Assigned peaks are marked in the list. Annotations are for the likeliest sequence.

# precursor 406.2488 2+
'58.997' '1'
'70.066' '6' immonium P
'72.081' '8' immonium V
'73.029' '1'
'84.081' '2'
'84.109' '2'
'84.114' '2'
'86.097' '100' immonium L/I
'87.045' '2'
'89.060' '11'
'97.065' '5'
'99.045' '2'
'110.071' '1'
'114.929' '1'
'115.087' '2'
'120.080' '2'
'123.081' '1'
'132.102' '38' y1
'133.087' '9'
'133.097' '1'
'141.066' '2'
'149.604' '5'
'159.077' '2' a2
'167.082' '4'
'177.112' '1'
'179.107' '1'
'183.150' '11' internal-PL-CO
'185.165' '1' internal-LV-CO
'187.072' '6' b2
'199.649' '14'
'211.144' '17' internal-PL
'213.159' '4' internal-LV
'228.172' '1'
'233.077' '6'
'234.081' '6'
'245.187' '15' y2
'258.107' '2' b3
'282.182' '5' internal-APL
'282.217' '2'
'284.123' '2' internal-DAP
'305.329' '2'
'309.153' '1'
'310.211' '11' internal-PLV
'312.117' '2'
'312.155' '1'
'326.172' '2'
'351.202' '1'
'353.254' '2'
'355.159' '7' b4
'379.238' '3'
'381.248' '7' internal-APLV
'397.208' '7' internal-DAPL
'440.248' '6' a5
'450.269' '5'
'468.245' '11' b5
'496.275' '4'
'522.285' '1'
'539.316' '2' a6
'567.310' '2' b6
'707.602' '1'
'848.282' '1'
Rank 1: ADAPLVLL
Probability: 0.98
Alternative assignments: none
Modifications: none
Chemical formula: C38H66N8O11
Calculated mass: 810.4851 Da
Precursor error: -2.5 ppm
Matched intensity: 70%
Measured neutral mass: 810.483 Da
Peptide ends: one end was not made by the enzyme
Residues the ladder does not order: A1-D2

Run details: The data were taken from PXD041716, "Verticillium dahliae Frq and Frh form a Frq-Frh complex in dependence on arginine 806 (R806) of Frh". organism=Verticillium dahliae JR2. The sample: strain: JR2; material: mycelium; medium: simulated xylem medium; time: 2 days; extract: GFP pull-down eluate. Digested with trypsin. Recorded on Q Exactive HF. The software merged each recognised isotope cluster into one peak at charge 1.